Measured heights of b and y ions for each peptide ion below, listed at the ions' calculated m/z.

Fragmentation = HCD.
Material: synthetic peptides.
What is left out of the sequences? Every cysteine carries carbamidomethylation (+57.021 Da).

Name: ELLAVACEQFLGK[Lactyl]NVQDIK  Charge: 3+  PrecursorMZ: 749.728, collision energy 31
(147.113, 573) [y1], (243.134, 734) [b2], (260.197, 436) [y2], (356.218, 320) [b3],
(375.224, 441) [y3], (427.255, 236) [b4], (458.759, 27) [y7 2+], (487.269, 77) [y8 2+],
(503.282, 472) [y4], (526.324, 170) [b5], (597.361, 60) [b6], (602.351, 252) [y5],
(716.394, 614) [y6], (757.391, 108) [b7], (916.510, 194) [y7], (973.531, 999) [y8],
(1003.025, 690) [y17 2+], (1086.615, 634) [y9], (1233.684, 157) [y10], (1361.742, 16) [y11],
(1490.785, 35) [y12]

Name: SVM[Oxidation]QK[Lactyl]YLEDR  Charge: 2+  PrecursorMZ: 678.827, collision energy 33
(175.119, 505) [y1], (187.108, 281) [b2], (290.146, 365) [y2], (334.143, 172) [b3],
(419.188, 336) [y3], (448.230, 28) [y6 2+], (462.202, 61) [b4], (512.259, 19) [y7 2+],
(532.273, 405) [y4], (585.777, 164) [y8 2+], (635.311, 442) [y9 2+], (662.318, 310) [b5],
(695.336, 999) [y5], (895.452, 700) [y6], (1023.511, 694) [y7], (1170.546, 239) [y8]

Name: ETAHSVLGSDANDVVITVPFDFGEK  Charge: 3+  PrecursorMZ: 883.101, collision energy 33
(147.113, 48) [y1], (231.098, 12) [b2], (276.155, 14) [y2], (298.140, 7) [y5 2+],
(333.177, 70) [y3], (420.200, 50) [y7 2+], (439.194, 45) [b4], (469.735, 12) [y8 2+],
(480.245, 202) [y4], (499.233, 61) [b10 2+], (526.226, 63) [b5], (534.751, 36) [b11 2+],
(591.773, 16) [b12 2+], (595.272, 83) [y5], (625.294, 135) [b6], (649.286, 311) [b13 2+],
(698.821, 45) [b14 2+], (738.378, 209) [b7], (742.341, 45) [y6], (748.355, 18) [b15 2+],
(795.400, 80) [b8], (804.897, 39) [b16 2+], (839.393, 999) [y7], (882.432, 50) [b9],
(883.436, 199) [y16 2+], (938.462, 183) [y8], (997.458, 124) [b10], (1039.510, 283) [y9],
(1068.496, 106) [b11], (1152.594, 262) [y10], (1182.539, 37) [b12], (1251.662, 157) [y11],
(1297.566, 207) [b13], (1350.730, 12) [y12], (1396.634, 101) [b14], (1495.702, 62) [b15]

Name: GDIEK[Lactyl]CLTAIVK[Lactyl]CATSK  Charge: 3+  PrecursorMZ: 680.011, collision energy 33
(147.113, 935) [y1], (173.056, 291) [b2], (234.145, 631) [y2], (286.140, 680) [b3],
(335.193, 526) [y3], (406.230, 578) [y4], (415.182, 138) [b4], (615.298, 360) [b5],
(816.902, 999) [b13 2+], (852.421, 293) [b14 2+], (933.489, 272) [y15 2+]

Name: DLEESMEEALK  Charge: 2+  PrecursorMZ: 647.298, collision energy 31
(147.113, 999) [y1], (229.118, 472) [b2], (260.197, 92) [y2], (331.234, 69) [y3],
(358.161, 185) [b3], (404.199, 90) [y7 2+], (574.235, 71) [b5], (589.319, 340) [y5],
(720.360, 167) [y6], (807.392, 133) [y7], (936.434, 452) [y8], (1065.477, 205) [y9],
(1178.561, 32) [y10]

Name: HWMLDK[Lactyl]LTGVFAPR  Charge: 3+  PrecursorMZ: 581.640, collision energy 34
(175.119, 175) [y1], (272.172, 179) [y2], (324.146, 458) [b2], (343.209, 224) [y3],
(374.211, 34) [y7 2+], (442.210, 76) [b6 2+], (455.186, 131) [b3], (490.277, 922) [y4],
(549.276, 69) [b8 2+], (568.270, 140) [b4], (589.346, 251) [y5], (646.367, 969) [y6],
(683.297, 289) [b5], (747.415, 999) [y7], (860.499, 144) [y8], (883.413, 614) [b6],
(996.497, 94) [b7], (1154.566, 90) [b9]

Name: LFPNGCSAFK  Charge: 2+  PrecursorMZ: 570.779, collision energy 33
(147.113, 232) [y1], (261.160, 121) [b2], (294.181, 103) [y2], (365.218, 70) [y3],
(440.703, 794) [y8 2+], (452.250, 60) [y4], (514.237, 33) [y9 2+], (612.281, 46) [y5],
(669.302, 364) [y6], (783.345, 579) [y7], (880.398, 999) [y8]

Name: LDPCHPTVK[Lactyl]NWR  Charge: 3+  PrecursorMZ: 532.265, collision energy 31
(175.119, 508) [y1], (229.118, 449) [b2], (438.240, 43) [y6 2+], (475.241, 150) [y3],
(555.296, 216) [y8 2+], (675.357, 222) [y4], (710.838, 39) [b11 2+], (720.313, 22) [b6],
(774.426, 127) [y5], (821.361, 15) [b7], (875.473, 187) [y6], (972.526, 999) [y7],
(1109.585, 48) [y8]

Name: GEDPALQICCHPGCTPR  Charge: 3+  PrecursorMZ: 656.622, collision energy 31
(175.119, 231) [y1], (187.071, 563) [b2], (272.172, 218) [y2], (302.098, 239) [b3],
(344.166, 80) [y6 2+], (373.219, 113) [y3], (399.151, 45) [b4], (412.695, 30) [y7 2+],
(470.188, 81) [b5], (492.711, 15) [y8 2+], (533.250, 134) [y4], (572.726, 151) [y9 2+],
(583.272, 226) [b6], (590.271, 69) [y5], (629.268, 258) [y10 2+], (687.324, 999) [y6],
(693.297, 444) [y11 2+], (711.331, 53) [b7], (749.839, 567) [y12 2+], (785.358, 234) [y13 2+],
(824.383, 207) [y7], (833.884, 393) [y14 2+], (891.398, 32) [y15 2+], (897.374, 20) [b16 2+],
(984.414, 78) [y8], (1144.444, 169) [y9], (1257.529, 49) [y10], (1385.587, 5) [y11]